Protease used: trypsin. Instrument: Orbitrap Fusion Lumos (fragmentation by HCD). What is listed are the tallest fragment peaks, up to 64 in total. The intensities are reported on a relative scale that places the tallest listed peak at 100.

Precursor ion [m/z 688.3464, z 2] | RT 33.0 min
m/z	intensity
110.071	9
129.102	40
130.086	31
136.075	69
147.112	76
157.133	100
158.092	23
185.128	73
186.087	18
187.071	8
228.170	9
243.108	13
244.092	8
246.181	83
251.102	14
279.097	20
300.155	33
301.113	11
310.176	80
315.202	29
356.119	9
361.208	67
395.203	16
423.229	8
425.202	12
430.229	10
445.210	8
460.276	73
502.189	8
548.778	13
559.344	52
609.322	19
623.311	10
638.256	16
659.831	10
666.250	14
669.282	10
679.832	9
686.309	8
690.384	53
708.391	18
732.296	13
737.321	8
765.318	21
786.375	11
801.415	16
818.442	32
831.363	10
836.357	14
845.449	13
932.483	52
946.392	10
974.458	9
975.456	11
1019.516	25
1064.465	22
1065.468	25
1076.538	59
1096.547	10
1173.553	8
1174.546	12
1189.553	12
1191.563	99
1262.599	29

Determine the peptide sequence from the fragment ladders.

The neutral mass is 1374.678 Da for the 2+ precursor at m/z 688.3464.

Beginning at water plus a proton (19.018), read the y ions from the C-terminus:
y1 147.112: +128.094 = K
y2 246.181: +99.069 = V
y3 361.208: +115.027 = D
y4 460.276: +99.068 = V
y5 559.344: +99.068 = V
y6 690.384: +131.040 = M
y7 818.442: +128.058 = Q
y8 932.483: +114.041 = N
y9 1019.516: +87.033 = S
y10 1076.538: +57.022 = G
y11 1191.563: +115.025 = tentatively D
y12 1262.599: +71.036 = A
Remaining mass between the last y ion and MH+: 113.09 = L/I

b ladder, read from the N-terminal end, beginning with a proton (1.007):
b2 185.128: +184.121 = a mass that would fit A + L/I
b3 300.155: +115.027 = tentatively D
b(n) 686.309: +386.154 = an unread stretch

Result: LA(115.027 Da)GSNQMVVDVK, incomplete where a mass is shown. Mass does not tell L from I, so L stands for either.

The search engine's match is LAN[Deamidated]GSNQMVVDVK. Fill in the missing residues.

115.027 = N[Deamidated] (calculated 115.027)
Calculated mass 1374.681 Da; observed 1374.678 Da.

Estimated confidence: high, 99%
Fragment ions: 129.102 (y_1-H2O); 130.086 (y_1-NH3); 147.112 (y_1); 157.133 (a_2); 185.128 (b_2); 187.071 (internal AN[Deamidated]); 228.170 (y_2-H2O); 243.108 (internal NQ); 244.092 (internal AN[Deamidated]G); 246.181 (y_2); 300.155 (b_3); 361.208 (y_3); 445.210 (internal MVVD); 460.276 (y_4); 559.344 (y_5); 669.282 (b_7-NH3); 679.832 (p-NH3++); 686.309 (b_7); 690.384 (y_6); 801.415 (y_7-NH3); 818.442 (y_7); 932.483 (y_8); 1019.516 (y_9); 1076.538 (y_10); 1173.553 (y_11-H2O); 1174.546 (y_11-NH3); 1191.563 (y_11); 1262.599 (y_12)